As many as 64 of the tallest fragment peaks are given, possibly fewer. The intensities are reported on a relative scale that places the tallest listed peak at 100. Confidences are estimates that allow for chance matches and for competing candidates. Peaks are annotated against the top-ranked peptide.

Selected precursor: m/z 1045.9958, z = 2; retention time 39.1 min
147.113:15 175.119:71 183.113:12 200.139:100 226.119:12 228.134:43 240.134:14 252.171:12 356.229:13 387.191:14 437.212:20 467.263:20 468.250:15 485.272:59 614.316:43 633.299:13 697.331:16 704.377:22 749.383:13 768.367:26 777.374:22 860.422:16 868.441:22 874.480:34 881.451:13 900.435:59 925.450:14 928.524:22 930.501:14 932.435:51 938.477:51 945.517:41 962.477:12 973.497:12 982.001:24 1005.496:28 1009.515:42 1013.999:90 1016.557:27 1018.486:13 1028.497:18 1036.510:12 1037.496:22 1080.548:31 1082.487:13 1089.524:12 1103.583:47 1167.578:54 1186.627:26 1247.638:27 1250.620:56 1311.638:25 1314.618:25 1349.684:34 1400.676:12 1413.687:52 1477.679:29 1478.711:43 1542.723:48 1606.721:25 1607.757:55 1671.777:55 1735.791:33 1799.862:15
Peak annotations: 175.12 = y1 +R, 437.21 = y3 +FD, 697.33 = y5 +M(ox)L, 768.37 = y6 +A, 881.45 = y7 +L, 938.48 = y8 +G, 1009.52 = y9 +A, 1080.55 = y10 +A, 1167.58 = y11 +S, 1314.62 = y12 +M(ox), 1477.68 = y13 +Y, 1606.72 = y14 +E, 932.44 = y16(2+) +KE, 228.13 = b2 +NI, 356.23 = b3 +K, 485.27 = b4 +E, 614.32 = b5 +E, 777.37 = b6 +Y, 1082.49 = b9 +M(ox)SA, 704.38 = y6-CH4SO, 874.48 = y8-CH4SO, 945.52 = y9-CH4SO, 1016.56 = y10-CH4SO, 1103.58 = y11-CH4SO, 1250.62 = y12-CH4SO, 1413.69 = y13-CH4SO, 1542.72 = y14-CH4SO, 1671.78 = y15-CH4SO, 1799.86 = y16-CH4SO, 900.44 = y16-CH4SO(2+), 467.26 = b4-H2O, 468.25 = b4-NH3, 1018.49 = b9-CH4SO, 1089.52 = b10-CH4SO, 200.14 = a2, 749.38 = a6, 1014.00 = p-CH4SO(2+), 1037.50 = p-NH3(2+)
First choice: NIKEEYM(ox)SAAGLAM(ox)LFDR
ID confidence: 80%
Alternatives: NIKEEYM(ox)SAAGLSMLFDR (prob. 20%)
More than one sequence is compatible with the scan.
Precursor neutral mass: 2089.977 Da

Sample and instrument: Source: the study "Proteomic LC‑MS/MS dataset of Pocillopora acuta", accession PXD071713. Sample source (organism): Pocillopora acuta. Sample conditions: material: whole larvae (pool of 10); time: stage 4 settler. The protease used was trypsin. Precursors were fragmented using HCD; instrument: Q Exactive HF.